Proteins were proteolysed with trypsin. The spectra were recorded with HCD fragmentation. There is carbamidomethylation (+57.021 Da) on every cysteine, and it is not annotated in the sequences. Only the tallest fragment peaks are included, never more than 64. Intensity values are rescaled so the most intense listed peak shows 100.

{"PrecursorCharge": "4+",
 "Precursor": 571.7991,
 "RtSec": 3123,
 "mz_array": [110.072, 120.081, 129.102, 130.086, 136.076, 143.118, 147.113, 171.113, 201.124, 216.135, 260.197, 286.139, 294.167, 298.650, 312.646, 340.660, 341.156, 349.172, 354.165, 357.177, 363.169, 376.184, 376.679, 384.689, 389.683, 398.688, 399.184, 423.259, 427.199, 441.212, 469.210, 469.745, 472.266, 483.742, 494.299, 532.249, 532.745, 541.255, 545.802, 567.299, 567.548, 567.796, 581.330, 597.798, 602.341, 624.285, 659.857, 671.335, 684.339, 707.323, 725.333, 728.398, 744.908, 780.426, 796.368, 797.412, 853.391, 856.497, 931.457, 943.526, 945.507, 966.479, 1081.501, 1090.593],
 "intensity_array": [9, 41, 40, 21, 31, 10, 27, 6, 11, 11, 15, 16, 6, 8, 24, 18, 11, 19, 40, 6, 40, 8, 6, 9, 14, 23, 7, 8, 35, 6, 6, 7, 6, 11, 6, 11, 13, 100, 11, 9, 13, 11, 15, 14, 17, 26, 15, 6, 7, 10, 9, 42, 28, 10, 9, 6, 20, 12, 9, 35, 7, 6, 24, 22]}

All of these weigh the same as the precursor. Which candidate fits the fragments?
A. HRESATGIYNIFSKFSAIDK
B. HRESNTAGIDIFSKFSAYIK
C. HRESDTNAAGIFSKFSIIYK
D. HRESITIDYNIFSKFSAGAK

Answer: B
Matched b and y ions stand at 2 for A, 31 for B, 4 for C and 2 for D.

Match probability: 99%
Annotated peaks: y1+ 147.113, y2+ 260.197, y3+ 423.259, y4+ 494.299, y5+ 581.330, y6+ 728.398, y7+ 856.497, y8+ 943.526, y8++ 472.266, y9+ 1090.593, y9++ 545.802, y10++ 602.341, y11++ 659.857, y13++ 744.908, y14++ 780.426, b2+ 294.167, b5+ 624.285, b5++ 312.646, b6+ 725.333, b6++ 363.169, b7+ 796.368, b7++ 398.688, b8+ 853.391, b8++ 427.199, b9+ 966.479, b9++ 483.742, b10+ 1081.501, b10++ 541.255, b11++ 597.798, b12++ 671.335, b17++ 931.457, y1-H2O+ 129.102, y1-NH3+ 130.086, b6-H2O+ 707.323, b6-H2O++ 354.165, b7-H2O++ 389.683, b10-H2O++ 532.249, b10-NH3++ 532.745, precursor-H2O++++ 567.299, precursor-NH3++++ 567.548, GI-CO internal 143.118, GI internal 171.113, SK internal 216.135, GID internal 286.139, AGID internal 357.177, DIF internal 376.184, FSAY internal 469.210, immonium H 110.072, immonium F 120.081, immonium Y 136.076, precursor-NH3++++ isotope 567.796